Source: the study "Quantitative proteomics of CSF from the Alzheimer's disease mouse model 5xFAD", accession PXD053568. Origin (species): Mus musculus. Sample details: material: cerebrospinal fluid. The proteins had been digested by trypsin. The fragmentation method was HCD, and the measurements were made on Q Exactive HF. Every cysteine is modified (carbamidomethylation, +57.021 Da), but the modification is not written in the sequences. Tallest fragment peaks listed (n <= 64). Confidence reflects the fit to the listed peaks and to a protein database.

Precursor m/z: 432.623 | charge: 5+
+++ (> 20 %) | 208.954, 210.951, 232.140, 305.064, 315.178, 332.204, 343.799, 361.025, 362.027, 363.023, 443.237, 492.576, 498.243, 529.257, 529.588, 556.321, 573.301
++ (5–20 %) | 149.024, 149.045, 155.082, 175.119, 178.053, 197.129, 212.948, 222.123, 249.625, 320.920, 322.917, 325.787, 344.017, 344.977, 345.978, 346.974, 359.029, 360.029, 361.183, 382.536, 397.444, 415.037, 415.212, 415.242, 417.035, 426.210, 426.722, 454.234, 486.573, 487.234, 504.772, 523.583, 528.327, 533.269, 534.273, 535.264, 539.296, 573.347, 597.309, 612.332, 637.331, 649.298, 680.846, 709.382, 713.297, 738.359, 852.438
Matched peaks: 175.119 y(1), 232.140 y(2), 361.183 y(3), 498.243 y(4), 249.625 y(4)(2+), 597.309 y(5), 852.438 y(8), 426.722 y(8)(2+), 504.772 y(9)(2+), 573.301 y(10)(2+), 382.536 y(10)(3+), 637.331 y(11)(2+), 680.846 y(12)(2+), 454.234 y(12)(3+), 738.359 y(13)(2+), 492.576 y(13)(3+), 535.264 y(14)(3+), 315.178 b(3), 443.237 b(4), 222.123 b(4)(2+), 556.321 b(5), 426.210 b(4)-NH3, 539.296 b(5)-NH3, 415.242 a(4), 528.327 a(5)
Putative IDs:
#1 RTGQLQDSQHRPSAVHEGR (99%)
Modifications: none
Explained intensity: 43%
Protein: Prosaposin receptor GPR37 (Gpr37, Q9QY42)
Order not fixed by the main ion series: R1-G3, P12-A14